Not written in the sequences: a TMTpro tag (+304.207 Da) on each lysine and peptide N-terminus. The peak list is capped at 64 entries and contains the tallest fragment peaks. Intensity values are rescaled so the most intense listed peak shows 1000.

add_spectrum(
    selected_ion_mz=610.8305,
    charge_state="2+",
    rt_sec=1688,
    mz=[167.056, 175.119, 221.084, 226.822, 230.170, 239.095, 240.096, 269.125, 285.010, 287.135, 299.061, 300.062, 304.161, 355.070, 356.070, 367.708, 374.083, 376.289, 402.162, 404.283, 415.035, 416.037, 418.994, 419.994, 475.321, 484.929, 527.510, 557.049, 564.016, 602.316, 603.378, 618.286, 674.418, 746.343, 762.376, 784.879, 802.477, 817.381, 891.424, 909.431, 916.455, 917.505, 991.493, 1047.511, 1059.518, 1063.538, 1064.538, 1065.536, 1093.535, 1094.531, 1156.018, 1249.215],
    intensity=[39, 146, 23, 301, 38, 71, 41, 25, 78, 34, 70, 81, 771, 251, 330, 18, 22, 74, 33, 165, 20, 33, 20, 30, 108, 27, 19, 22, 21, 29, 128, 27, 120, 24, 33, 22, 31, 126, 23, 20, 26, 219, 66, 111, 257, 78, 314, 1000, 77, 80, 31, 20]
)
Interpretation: VAQAQDER
Confidence: 99%
Formula: C44[13C]7H86N14[15N]2O18; Calculated monoisotopic mass: 1219.6482 Da; Precursor error: -1.4 ppm; Intensity explained: 35%; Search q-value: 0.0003; Order not fixed by the main ion series: none
Ion assignments: y1 = 175.119 | y2 = 304.161 | y5 = 618.286 | y6 = 746.343 | y7 = 817.381 | b1 = 404.283 | b2 = 475.321 | b3 = 603.378 | b4 = 674.418 | b5 = 802.477 | b6 = 917.505 | y2-NH3 = 287.135 | y3-NH3 = 402.162 | a1 = 376.289 | parent-NH3(2+) = 602.316

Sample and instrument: Enzymatic digestion was performed using trypsin. Source instrument: Orbitrap Fusion Lumos.